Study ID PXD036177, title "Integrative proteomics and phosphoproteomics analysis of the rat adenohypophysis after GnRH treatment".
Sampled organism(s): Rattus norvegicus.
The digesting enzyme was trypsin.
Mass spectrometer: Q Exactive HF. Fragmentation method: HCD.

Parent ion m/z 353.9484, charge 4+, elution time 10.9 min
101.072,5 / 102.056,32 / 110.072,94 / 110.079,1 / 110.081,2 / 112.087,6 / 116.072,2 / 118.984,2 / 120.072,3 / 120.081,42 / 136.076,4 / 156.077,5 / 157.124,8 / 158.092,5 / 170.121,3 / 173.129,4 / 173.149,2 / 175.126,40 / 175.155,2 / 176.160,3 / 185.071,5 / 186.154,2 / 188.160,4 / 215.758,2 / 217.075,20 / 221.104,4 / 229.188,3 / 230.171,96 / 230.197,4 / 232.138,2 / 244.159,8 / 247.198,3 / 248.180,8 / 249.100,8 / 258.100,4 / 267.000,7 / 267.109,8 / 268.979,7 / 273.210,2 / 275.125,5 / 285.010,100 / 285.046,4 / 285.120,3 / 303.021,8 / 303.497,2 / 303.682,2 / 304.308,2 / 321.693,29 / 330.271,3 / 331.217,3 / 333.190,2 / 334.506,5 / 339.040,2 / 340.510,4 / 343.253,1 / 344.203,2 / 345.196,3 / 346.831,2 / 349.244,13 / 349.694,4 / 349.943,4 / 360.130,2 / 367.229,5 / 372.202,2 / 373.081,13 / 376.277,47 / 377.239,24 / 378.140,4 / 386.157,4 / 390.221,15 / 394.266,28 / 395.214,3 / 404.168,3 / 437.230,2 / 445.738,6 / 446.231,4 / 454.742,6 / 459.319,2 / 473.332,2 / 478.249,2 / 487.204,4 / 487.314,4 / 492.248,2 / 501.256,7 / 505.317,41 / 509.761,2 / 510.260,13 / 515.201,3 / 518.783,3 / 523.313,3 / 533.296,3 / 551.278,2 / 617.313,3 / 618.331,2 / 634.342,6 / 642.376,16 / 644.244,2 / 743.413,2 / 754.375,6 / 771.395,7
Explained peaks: 376.28 = y1 +K[TMT6plex] | 505.32 = y2 +E | 642.38 = y3 +H | 321.69 = y3^2+ | 390.22 = y4^2+ +H | 454.74 = y5^2+ +E | 303.50 = y5^3+ | 377.24 = b1 +[TMT6plex]-F | 634.34 = b3 +QE | 771.40 = b4 +H | 244.16 = y2-18^2+ | 445.74 = y5-18^2+ | 446.23 = y5-17^2+ | 509.76 = y6-18^2+ | 510.26 = y6-17^2+ | 617.31 = b3-17 | 754.38 = b4-17 | 349.24 = a1 | 349.69 = precursor-17^4+ | 249.10 = int. EH-18 | 267.11 = int. EH | 275.13 = int. HH | 386.16 = int. EHH-18 | 404.17 = int. EHH | 101.07 = imm Q | 102.06 = imm E | 110.07 = imm H | 120.08 = imm F | 230.17 = tag ion | 349.94 = precursor-17^4+ 13C
Matches: {"[TMT6plex]-FQEHHEK[TMT6plex]": 0.99}
PTMs: a TMT 6/10/11-plex tag on the N-terminus and a TMT 6/10/11-plex tag on K7
Explained intensity: 57%
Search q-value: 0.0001
Measured neutral mass: 1411.764 Da
Residues the ladder does not order: none